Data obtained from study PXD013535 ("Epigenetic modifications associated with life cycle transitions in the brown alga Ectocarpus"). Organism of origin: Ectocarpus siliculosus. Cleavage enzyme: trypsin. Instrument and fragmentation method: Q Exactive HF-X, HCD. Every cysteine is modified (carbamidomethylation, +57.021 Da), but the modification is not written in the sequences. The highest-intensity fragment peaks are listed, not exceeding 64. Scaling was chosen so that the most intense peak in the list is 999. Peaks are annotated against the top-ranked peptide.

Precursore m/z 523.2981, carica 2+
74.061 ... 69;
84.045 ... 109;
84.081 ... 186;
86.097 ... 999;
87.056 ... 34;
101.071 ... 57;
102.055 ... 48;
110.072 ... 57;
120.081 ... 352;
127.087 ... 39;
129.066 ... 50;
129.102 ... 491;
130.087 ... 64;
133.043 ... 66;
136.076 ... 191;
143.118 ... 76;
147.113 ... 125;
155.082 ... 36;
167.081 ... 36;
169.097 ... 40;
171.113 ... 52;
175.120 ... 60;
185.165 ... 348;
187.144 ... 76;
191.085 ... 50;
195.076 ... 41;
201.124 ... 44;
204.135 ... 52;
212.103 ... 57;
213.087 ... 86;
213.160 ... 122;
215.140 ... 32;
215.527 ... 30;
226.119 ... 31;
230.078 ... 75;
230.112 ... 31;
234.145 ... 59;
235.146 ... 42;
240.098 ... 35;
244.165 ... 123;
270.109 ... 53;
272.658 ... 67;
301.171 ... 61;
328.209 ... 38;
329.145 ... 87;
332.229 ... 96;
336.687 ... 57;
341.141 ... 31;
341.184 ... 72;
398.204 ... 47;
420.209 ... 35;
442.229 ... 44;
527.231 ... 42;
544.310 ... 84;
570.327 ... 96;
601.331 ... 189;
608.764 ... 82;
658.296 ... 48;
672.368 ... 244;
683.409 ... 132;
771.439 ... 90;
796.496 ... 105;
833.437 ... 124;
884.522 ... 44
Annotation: y(1) +K at 147.113; y(2) +S at 234.145; y(4) +GE at 420.209; y(9) at 833.437; b(2) +LV at 213.160; b(8) at 683.409; y(1)-18 at 129.102; y(1)-17 at 130.087; a(2) at 185.165; int(GTA-18) at 212.103; int(GTA) at 230.112; Imm-T at 74.061; Imm-E-18 at 84.045; Imm-K-17 at 84.081; Imm-L/I at 86.097; Imm-E at 102.055
Ranking:
* LVGTAALGESK (prob. 0.99)
Modified residues: none | Calculated mass: 1044.5815 Da | Bonds covered: 5 of 10 | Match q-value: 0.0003 | Protein: Homoserine dehydrogenase (HSDH, D8LHG9) | Location: 251-261 | Precursor neutral mass: 1044.582 Da | Stretches of unproven order: L1-V2, G3-L7
Likely co-fragmented peptide: IKDNVLLVAGPDKGK [z=3] - y(2) at 204.135; y(3) at 332.229; y(5) at 544.310; b(5) at 570.327; y(6) at 601.331; y(7) at 672.368; y(8) at 771.439; b(7) at 796.496; y(9) at 884.522